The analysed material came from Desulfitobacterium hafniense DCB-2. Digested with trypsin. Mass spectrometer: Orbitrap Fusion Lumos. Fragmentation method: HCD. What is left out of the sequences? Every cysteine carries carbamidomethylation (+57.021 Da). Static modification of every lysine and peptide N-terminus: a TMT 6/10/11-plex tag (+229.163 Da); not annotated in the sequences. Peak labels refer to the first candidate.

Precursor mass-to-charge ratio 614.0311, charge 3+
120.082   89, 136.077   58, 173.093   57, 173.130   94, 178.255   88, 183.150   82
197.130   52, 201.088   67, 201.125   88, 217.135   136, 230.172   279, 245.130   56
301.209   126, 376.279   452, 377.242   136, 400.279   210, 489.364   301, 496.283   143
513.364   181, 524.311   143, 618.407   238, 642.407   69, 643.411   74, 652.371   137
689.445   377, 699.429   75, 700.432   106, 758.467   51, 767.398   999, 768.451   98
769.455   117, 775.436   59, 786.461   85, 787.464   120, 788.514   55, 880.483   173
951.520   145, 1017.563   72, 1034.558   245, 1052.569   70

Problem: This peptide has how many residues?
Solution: 12 residues.

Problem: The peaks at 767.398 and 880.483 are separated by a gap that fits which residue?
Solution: The interval measures 113.085 and matches leucine or isoleucine (L/I), residue mass 113.084.

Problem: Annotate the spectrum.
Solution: {"imm. F": 120.082, "int(AT)": 173.093, "int(TV-CO)": 173.130, "int(AE)": 201.088, "int(TV)": 201.125, "tag ion": 230.172, "y(1)": 376.279, "b(1)": 377.242, "y(2)": 489.364, "b(2)": 524.311, "y(3)": 618.407, "b(3)": 652.371, "y(4)": 689.445, "b(4)": 767.398, "y(5)": 788.514, "b(5)": 880.483, "b(6)": 951.520, "b(7)-H2O": 1034.558, "b(7)": 1052.569}

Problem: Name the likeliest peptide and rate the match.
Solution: FFQDIATVAEIK (99%)

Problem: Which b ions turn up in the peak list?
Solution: b1, b2, b3, b4, b5, b6 and b7.

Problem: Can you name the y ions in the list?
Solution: y1, y2, y3, y4 and y5.

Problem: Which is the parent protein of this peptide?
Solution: TrpR like protein, YerC/YecD (Dhaf_1488, B8FP15), residues 41 to 52.

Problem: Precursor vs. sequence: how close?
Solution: The calculated m/z is 614.0255, so the error is +9.1 ppm.